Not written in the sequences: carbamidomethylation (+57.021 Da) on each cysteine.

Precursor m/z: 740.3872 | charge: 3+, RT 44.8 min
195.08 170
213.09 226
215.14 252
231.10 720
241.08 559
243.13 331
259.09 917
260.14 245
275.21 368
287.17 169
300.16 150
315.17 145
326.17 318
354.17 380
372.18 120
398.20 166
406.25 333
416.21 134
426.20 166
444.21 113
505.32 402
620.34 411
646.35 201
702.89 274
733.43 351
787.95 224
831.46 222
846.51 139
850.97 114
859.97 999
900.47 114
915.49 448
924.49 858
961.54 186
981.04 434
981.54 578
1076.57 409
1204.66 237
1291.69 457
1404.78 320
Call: EEIEGSGILSKDDIIDVMKK
Estimated confidence: secure, 99%
Formula: C95H163N23O35S; Intensity explained: 88%; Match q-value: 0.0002; Source protein: DNA-directed RNA polymerase subunit beta (rpoB, P0A8V4); Position in protein: 412-431; Species: Escherichia coli
Fragment annotation: 215.14 internal-EI-CO, 231.10 a2, 241.08 b2-H2O, 243.13 internal-EI, 259.09 b2, 260.14 internal-MK, 275.21 y2, 300.16 internal-IEG, 315.17 internal-GSGI, 354.17 b3-H2O, 372.18 b3, 406.25 y3, 505.32 y4, 620.34 y5, 646.35 y11++, 702.89 y12++, 733.43 y6, 787.95 y14++, 831.46 y15++, 846.51 y7, 850.97 y16-H2O++, 859.97 y16++, 915.49 y17-H2O++, 924.49 y17++, 961.54 y8, 981.04 y18++, 981.54 y18++ isotope, 1076.57 y9, 1204.66 y10, 1291.69 y11, 1404.78 y12

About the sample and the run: Species: Escherichia coli. Protein digestion was performed with trypsin. Run on Orbitrap Fusion Lumos.